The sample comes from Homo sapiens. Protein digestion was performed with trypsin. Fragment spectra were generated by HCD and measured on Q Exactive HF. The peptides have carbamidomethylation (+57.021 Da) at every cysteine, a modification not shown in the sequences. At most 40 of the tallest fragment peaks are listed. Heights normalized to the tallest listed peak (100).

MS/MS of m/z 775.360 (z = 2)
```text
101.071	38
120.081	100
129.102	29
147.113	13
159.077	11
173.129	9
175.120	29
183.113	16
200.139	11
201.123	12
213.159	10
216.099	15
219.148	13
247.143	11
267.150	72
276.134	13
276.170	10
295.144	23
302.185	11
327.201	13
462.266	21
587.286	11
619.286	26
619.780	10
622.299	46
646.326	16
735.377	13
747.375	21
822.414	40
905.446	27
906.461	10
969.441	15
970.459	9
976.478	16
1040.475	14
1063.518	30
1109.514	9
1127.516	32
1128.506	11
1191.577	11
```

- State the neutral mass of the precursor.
  A neutral mass of 1548.705 Da follows from (m/z − 1.00728) × 2.

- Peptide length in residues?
  13 residues long.

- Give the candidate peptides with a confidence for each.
  FFQSAM[Oxidation]SICSSLR
P(correct): 0.99

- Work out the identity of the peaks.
  - y1, 175.120
- y4, 462.266
- y5, 622.299
- y6, 735.377
- y7, 822.414
- y8, 969.441
- y9, 1040.475
- y10, 1127.516
- b2, 295.144
- y8-64, 905.446
- y10-64, 1063.518
- y10-18, 1109.514
- y11-64, 1191.577
- y11-18^2+, 619.286
- y11-17^2+, 619.780
- a2, 267.150
- internal-SA, 159.077
- internal-SI-28, 173.129
- internal-SI-18, 183.113
- internal-SI, 201.123
- internal-QS, 216.099
- internal-FQ, 276.134
- imm Q, 101.071
- imm F, 120.081